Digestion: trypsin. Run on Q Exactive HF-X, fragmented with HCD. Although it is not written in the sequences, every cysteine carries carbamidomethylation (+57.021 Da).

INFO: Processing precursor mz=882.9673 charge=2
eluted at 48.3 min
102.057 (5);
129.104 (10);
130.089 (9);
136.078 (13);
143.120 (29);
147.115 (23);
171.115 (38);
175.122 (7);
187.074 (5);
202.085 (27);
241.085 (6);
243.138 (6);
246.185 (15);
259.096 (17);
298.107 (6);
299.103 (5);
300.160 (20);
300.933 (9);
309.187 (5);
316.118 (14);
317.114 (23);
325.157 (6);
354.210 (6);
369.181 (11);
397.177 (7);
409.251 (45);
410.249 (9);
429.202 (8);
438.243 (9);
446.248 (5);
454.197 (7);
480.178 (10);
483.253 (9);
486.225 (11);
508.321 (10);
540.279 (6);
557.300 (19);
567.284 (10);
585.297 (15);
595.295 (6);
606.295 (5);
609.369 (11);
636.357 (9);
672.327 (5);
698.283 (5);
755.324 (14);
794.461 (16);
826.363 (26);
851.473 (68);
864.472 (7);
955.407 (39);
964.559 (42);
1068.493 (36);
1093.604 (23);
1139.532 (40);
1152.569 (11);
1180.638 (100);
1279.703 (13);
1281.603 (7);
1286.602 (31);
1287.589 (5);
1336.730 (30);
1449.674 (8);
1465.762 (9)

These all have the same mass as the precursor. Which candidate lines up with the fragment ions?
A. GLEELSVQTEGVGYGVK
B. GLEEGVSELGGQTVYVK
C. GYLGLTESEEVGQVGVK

Answer: B

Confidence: almost certain, 99%
Ion assignments:
y11: 1180.638
y8: 851.473
y3: 409.251
y9: 964.559
b12-NH3: 1139.532
b2: 171.115
y13: 1336.730
a2: 143.120
y1: 147.115
y10: 1093.604
b3: 300.160
a6: 557.300
int. EE: 259.096
y2: 246.185
b6: 585.297
int. EEG: 316.118
imm(Y): 136.078
y12: 1279.703
y5: 609.369
b5: 486.225
y4: 508.321
y1-H2O: 129.104
b6-H2O: 567.284
y14: 1465.762
y1-NH3: 130.089
b4: 429.202
int. LE: 243.138
int. EE-H2O: 241.085
int. EEG-H2O: 298.107
b7: 672.327
int. EG: 187.074
imm(E): 102.057
Another precursor seems to contribute: NSDYFALEACEYQR (2+, m/z 883.39): y1 175.122, b2 202.085, b3 317.114, b4 480.178, y4 595.295, b6 698.283, y5 755.324, y6 826.363, y7 955.407, y8 1068.493, y10 1286.602, y11 1449.674